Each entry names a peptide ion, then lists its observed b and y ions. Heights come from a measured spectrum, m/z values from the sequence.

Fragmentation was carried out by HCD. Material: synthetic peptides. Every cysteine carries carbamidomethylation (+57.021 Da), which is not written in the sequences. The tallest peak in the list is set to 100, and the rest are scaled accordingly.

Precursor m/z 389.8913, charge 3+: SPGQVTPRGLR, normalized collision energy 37
175.119 22 y(1)
185.092 8 b(2)
242.114 1 b(3)
299.693 10 y(5)²⁺
345.224 8 y(3)
350.217 6 y(6)²⁺
399.751 12 y(7)²⁺
463.780 14 y(8)²⁺
492.291 100 y(9)²⁺
540.817 7 y(10)²⁺
598.378 4 y(5)
699.426 3 y(6)
798.494 2 y(7)

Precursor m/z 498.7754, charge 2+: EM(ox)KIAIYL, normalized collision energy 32
132.102 72 y(1)
277.085 8 b(2)
295.165 100 y(2)
405.180 4 b(3)
408.249 1 y(3)
518.264 10 b(4)
589.301 19 b(5)
592.370 6 y(5)
702.385 13 b(6)
720.465 5 y(6)
865.449 3 b(7)

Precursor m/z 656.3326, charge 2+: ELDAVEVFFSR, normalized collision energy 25
175.119 2 y(1)
243.134 12 b(2)
262.151 8 y(2)
358.161 11 b(3)
409.219 16 y(3)
429.198 16 b(4)
442.237 2 y(7)²⁺
528.266 11 b(5)
556.288 40 y(4)
655.356 34 y(5)
657.309 5 b(6)
756.377 3 b(7)
784.399 100 y(6)
883.467 39 y(7)
954.504 16 y(8)
1069.531 38 y(9)

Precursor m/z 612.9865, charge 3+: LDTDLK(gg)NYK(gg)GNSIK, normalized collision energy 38
147.113 45 y(1)
229.118 57 b(2)
260.197 15 y(2)
330.166 8 b(3)
347.229 18 y(3)
445.193 13 b(4)
461.272 14 y(4)
518.293 100 y(5)
558.277 3 b(5)
640.341 15 y(9)²⁺
696.883 6 y(10)²⁺
760.431 46 y(6)
862.434 3 y(13)²⁺
923.495 42 y(7)
1037.537 65 y(8)
1279.675 13 y(9)

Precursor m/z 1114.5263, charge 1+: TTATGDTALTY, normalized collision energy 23
283.129 3 y(2)
375.187 3 b(4)
396.213 2 y(3)
432.209 1 b(5)
547.236 16 b(6)
568.298 7 y(5)
648.284 25 b(7)
719.321 71 b(8)
740.346 8 y(7)
832.405 100 b(9)
841.394 17 y(8)
912.431 13 y(9)
933.452 67 b(10)